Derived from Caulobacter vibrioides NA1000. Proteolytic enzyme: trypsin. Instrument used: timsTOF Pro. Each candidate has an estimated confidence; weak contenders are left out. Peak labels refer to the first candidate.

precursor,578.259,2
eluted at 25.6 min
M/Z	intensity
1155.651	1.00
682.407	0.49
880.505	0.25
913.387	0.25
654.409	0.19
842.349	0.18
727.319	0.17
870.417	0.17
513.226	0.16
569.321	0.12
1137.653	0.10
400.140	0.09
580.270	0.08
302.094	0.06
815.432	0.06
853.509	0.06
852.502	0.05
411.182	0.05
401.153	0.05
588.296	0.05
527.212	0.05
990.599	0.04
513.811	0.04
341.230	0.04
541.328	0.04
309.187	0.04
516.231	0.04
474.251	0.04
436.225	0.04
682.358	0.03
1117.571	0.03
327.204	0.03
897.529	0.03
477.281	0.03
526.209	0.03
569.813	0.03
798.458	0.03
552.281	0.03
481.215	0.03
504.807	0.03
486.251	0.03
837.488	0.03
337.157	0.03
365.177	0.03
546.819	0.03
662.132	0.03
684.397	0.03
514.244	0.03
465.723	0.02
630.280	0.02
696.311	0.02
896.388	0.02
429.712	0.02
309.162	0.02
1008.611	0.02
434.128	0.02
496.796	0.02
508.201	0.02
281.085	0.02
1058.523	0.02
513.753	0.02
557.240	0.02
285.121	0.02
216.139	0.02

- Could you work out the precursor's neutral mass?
  Using (m/z − 1.00728) × 2, the mass is 1154.503 Da.

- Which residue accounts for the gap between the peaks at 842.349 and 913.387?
  Gap of 71.038 observed, consistent with residue mass 71.037 for alanine (A).

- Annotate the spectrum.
  y2 +HE = 285.121 | y3 +D = 400.140 | y4 +I = 513.226 | y6 +DV = 727.319 | y7 +D = 842.349 | y8 +A = 913.387 | b4-H2O = 411.182 | b5-H2O = 526.209

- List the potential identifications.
    EIADDVIDHE	99%

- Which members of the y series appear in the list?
  y2, y3, y4, y6, y7 and y8.

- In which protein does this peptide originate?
  DNA-directed RNA polymerase subunit omega (rpoZ, B8H618), residues 52 to 61.